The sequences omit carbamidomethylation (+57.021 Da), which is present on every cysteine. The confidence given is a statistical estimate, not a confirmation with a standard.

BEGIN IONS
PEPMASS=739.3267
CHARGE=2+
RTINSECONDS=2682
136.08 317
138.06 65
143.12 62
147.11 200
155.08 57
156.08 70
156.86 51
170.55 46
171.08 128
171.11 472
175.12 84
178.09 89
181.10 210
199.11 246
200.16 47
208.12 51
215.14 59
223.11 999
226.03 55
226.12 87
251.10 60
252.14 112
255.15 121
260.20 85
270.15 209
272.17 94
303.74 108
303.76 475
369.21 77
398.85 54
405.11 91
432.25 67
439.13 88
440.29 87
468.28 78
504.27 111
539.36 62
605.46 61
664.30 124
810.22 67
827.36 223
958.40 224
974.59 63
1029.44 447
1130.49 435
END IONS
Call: SYPTAMYCDELK
Estimated probability: 90%
Calculated monoisotopic mass: 1476.6265 Da
Mass error: +8.3 ppm
Share of listed intensity explained: 66%
Cleavages seen: 9 of 11
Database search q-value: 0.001
Peptide ends: one end was not made by the enzyme
Stretches of unproven order: S1-Y2, D9-E10
Peak identities:
136.08 → Y immonium
147.11 → y1
171.11 → int. PT-CO
181.10 → int. PT-H2O
199.11 → int. PT
223.11 → a2
251.10 → b2
252.14 → int. PTA-H2O
260.20 → y2
270.15 → int. PTA
405.11 → int. CDE
439.13 → int. YCD
504.27 → y4
664.30 → y5
827.36 → y6
958.40 → y7
1029.44 → y8
1130.49 → y9

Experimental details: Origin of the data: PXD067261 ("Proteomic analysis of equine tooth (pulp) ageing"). The biological material was derived from Equus caballus. Sample conditions: material: dental pulp of cheek tooth; extract: guanidine hydrochloride extract. Protein digestion was performed with trypsin. MS/MS acquired on Q Exactive HF.